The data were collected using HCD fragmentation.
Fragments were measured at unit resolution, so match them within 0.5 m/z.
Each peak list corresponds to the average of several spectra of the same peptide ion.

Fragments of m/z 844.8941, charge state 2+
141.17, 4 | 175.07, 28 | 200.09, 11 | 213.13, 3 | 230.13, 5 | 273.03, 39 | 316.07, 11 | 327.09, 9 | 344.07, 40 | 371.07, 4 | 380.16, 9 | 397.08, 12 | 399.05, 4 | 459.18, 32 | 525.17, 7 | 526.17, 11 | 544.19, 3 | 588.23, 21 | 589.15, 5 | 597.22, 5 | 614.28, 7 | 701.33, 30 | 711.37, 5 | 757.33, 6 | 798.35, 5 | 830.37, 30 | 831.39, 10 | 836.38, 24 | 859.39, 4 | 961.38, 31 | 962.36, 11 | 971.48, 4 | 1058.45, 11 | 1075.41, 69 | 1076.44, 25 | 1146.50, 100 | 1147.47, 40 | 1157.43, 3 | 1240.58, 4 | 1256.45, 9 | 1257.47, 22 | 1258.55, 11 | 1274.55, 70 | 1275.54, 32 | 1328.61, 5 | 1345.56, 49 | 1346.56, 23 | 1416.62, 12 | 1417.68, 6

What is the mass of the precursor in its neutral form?
The m/z less the proton mass (1.00728), all multiplied by 2, is 1687.774 Da.

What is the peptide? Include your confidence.
SANAAQANMELEFHR [99%]

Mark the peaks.
b2-H2O: 141.17
y1: 175.07
b3: 273.03
a4: 316.07
b4-NH3: 327.09
b4: 344.07
b5-H2O: 397.08
y3: 459.18
b6-H2O: 525.17
b6-NH3: 526.17
y4: 588.23
y4 M+1: 589.15
b7-NH3: 597.22
b7: 614.28
y5: 701.33
b8-NH3: 711.37
y6: 830.37
y6 M+1: 831.39
b9: 859.39
y7: 961.38
y7 M+1: 962.36
b10-NH3: 971.48
y8-NH3: 1058.45
y8: 1075.41
y8 M+1: 1076.44
y9: 1146.50
y9 M+1: 1147.47
y10-H2O: 1256.45
y10-NH3: 1257.47
y10-NH3 M+1: 1258.55
y10: 1274.55
y10 M+1: 1275.54
y11-NH3: 1328.61
y11: 1345.56
y11 M+1: 1346.56
y12: 1416.62
y12 M+1: 1417.68

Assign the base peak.
Ion y9 is the peak at m/z 1146.50: the last 9 residues (ANMELEFHR), charge 1+.

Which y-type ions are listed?
y1, y3, y4, y5, y6, y7, y8, y9, y10, y11 and y12.

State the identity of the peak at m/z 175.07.
The peak at m/z 175.07 is assigned to y1, which represents the last residue (R), charge 1+.